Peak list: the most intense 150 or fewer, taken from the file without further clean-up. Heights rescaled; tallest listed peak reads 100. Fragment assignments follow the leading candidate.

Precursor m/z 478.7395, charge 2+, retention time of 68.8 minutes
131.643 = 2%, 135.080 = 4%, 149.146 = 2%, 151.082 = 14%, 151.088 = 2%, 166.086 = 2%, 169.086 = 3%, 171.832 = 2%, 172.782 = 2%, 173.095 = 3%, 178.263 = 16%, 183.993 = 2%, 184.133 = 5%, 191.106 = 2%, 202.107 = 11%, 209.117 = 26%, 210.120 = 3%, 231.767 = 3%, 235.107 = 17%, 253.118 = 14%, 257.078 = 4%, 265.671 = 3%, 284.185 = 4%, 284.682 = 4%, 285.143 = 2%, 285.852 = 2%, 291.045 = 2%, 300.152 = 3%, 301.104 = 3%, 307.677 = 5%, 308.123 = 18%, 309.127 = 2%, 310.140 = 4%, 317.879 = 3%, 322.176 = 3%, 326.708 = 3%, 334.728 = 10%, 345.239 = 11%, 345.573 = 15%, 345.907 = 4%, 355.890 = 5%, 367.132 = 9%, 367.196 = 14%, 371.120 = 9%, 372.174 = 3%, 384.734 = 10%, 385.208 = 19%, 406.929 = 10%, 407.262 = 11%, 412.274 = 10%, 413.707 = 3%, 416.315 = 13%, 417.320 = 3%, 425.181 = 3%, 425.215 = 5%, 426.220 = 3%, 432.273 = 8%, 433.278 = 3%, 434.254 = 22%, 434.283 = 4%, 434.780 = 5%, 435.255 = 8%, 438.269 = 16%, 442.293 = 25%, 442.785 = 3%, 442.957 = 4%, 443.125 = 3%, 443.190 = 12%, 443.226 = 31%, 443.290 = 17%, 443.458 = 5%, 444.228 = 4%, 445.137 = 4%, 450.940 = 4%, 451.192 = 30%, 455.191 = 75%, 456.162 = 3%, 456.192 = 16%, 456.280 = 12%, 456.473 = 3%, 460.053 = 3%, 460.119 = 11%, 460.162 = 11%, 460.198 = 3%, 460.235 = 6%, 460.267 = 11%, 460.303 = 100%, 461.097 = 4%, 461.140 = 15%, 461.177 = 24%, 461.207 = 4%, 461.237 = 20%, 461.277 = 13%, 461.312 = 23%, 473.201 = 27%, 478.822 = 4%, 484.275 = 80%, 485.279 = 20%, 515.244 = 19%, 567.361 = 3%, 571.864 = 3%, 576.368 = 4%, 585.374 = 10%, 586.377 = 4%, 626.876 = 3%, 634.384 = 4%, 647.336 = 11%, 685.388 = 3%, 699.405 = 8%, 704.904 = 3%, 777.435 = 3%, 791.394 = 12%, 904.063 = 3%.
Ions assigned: y(1) = 166.086, y(2)-H2O = 235.107, y(2) = 253.118, internal YGS = 308.123, internal YGS iso1 = 309.127, y(3) = 310.140, b(4)-H2O = 367.196, b(4) = 385.208, y(4)-H2O = 455.191, y(4)-H2O iso1 = 456.192, a(5) = 456.280, y(4) = 473.201, b(5) = 484.275, b(5) iso1 = 485.279, b(6) = 647.336, b(8) = 791.394
Match: EVVGVYGSF
Assignment confidence: very high, 99%
Next best: none found
Molecular formula: C45H65N9O14 | Mass error: -0.7 ppm | Explained intensity: 30% | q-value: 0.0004 | Protein: Diacylglycerol kinase epsilon (DGKE, P52429) | Location: 478-486 | Species: Homo sapiens | Neutral mass: 955.464 Da | Order not shown by the fragments: E1-G4

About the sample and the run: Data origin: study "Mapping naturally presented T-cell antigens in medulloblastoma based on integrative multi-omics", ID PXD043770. Organism of origin: Homo sapiens. Experimental condition: material: brain tumor tissue; clinical group: medulloblastoma; extract: HLA class I immunoprecipitation (W6/32). Protease treatment was omitted before the peptides were measured. Instrument = Orbitrap Fusion Lumos; fragmentation = CID.